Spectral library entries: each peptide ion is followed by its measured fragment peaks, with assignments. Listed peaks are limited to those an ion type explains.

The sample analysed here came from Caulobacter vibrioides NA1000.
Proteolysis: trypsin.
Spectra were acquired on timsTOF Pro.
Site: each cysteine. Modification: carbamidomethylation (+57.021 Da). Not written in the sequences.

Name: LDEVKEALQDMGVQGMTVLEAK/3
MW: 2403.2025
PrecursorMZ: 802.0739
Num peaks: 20
290.12 10 internal-GMT
358.16 32 b3
403.16 12 internal-DMGV
460.28 18 y4
472.24 13 internal-DEVK
480.25 9 y9-NH3++
538.30 11 y10++
571.29 66 b10++
660.40 16 y6
785.41 15 b7
791.43 30 y7
807.40 10 b15++
807.90 13 b15++ iso1
848.46 100 y8
880.48 9 b8-H2O
898.49 11 b8
976.52 94 y9
1009.52 10 b9-NH3
1141.57 16 b10
1272.62 13 b11
Confidence: very strong

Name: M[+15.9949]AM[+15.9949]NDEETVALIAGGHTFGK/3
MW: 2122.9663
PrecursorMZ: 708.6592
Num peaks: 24
219.08 4 b2
351.20 8 y3
353.16 5 internal-GGHT
359.12 4 internal-NDE
444.24 7 y9++
452.25 10 y4
531.18 5 b5-CH4SO
589.31 10 y5
595.18 11 b5
685.34 13 y7-H2O
703.35 65 y7
724.23 7 b6
756.37 9 y8-H2O
774.39 100 y8
853.27 15 b7
887.47 39 y9
936.31 35 b8-H2O
954.32 21 b8
1000.55 17 y10
1035.37 53 b9-H2O
1053.38 19 b9
1071.59 10 y11
1124.42 59 b10
1758.87 10 y17
Confidence: very strong